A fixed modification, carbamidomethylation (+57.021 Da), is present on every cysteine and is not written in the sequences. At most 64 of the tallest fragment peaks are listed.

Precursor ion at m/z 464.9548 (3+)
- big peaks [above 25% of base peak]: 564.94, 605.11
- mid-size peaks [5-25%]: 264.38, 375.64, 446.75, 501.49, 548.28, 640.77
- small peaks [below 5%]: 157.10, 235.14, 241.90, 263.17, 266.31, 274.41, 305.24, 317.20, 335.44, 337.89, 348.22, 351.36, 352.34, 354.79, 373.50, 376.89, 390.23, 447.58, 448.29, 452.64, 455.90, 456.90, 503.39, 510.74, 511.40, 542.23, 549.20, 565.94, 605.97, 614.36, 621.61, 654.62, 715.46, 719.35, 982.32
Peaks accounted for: 501.49: y4, 614.36: y5, 548.28: y9^2+, 605.11: y10^2+, 640.77: y11^2+, 390.23: b7^2+, 446.75: b8^2+, 510.74: b9^2+
Best hit: IALRPPMLQVVR
Probability: 99%
PTMs: none
Chemical formula: C63H113N19O14S
Monoisotopic mass: 1391.8435 Da
Precursor mass error: -0.7 ppm
Share of listed intensity explained: 55%
Cleavages seen: 6 of 11
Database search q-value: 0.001
Residues whose order the peaks leave open: R4-M7, V10-R12

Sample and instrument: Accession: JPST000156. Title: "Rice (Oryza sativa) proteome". organism=Oryza sativa. Experimental condition: material: undifferentiated cultured cells; extract: tryptic digest. Enzyme: trypsin. Source instrument: LTQ Orbitrap. Fragments were measured at unit resolution, so match them within 0.5 m/z.